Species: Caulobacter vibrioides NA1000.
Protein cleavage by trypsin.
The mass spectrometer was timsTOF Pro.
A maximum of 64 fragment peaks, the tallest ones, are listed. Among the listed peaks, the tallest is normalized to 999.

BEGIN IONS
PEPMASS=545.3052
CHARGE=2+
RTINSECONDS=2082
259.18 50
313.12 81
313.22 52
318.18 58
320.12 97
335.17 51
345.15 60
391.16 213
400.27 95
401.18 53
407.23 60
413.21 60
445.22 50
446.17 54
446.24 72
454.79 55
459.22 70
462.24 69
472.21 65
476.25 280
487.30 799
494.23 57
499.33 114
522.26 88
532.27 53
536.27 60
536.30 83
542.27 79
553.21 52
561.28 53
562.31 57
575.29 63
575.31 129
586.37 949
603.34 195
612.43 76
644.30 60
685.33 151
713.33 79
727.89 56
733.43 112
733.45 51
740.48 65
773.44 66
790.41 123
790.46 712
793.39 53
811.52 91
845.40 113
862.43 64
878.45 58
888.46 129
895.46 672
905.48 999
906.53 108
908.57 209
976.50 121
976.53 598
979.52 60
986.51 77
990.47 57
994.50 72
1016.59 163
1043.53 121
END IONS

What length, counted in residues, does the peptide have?
Its length is 11 residues.

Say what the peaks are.
ion	m/z
y5	487.30
y6	586.37
y7	733.43
y8	790.46
y9	905.48
y10	976.53
y8-NH3	773.44
y9-NH3	888.46
precursor-H2O 2+	536.30
internal-FVA	318.18
internal-DGF	320.12
internal-ADGF	391.16

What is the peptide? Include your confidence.
IADGFVAAVAR
Assignment confidence: near certain
Runners-up: none in contention